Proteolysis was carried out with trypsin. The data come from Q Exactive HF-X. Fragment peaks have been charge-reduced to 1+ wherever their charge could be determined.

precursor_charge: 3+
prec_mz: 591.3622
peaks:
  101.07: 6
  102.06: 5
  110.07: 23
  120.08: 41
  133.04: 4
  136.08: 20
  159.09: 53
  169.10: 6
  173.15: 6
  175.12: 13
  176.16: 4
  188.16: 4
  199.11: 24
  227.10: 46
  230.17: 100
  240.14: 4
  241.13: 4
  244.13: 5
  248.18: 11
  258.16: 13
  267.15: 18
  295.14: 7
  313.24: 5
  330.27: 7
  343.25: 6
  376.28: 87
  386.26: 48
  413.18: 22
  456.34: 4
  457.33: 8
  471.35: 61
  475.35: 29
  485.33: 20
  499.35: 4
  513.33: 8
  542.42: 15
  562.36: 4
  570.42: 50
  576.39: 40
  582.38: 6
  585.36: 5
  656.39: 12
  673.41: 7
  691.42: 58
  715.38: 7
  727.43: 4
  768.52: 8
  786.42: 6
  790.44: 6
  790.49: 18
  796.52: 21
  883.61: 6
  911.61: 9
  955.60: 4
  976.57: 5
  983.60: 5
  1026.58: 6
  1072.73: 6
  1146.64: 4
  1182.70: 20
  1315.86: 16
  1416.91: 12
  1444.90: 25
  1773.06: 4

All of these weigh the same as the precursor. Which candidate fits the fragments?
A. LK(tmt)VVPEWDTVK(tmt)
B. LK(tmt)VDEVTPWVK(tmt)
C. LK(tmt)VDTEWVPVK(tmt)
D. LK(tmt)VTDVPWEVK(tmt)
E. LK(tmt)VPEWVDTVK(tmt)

(E)
Matched b and y ion counts: 6 for A, 4 for B, 4 for C, 4 for D and 9 for E.

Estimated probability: 99%
Assigned peaks: 376.28: y1, 475.35: y2, 576.39: y3, 691.42: y4, 790.49: y5, 976.57: y6, 471.35: b2, 570.42: b3, 796.52: b5, 457.33: y2-H2O, 673.41: y4-H2O, 542.42: a3, 768.52: a5, 585.36: precursor-H2O(3+), 199.11: int PE-CO, 227.10: int PE, 413.18: int PEW, 102.06: immonium E, 159.09: immonium W, 230.17: intact tag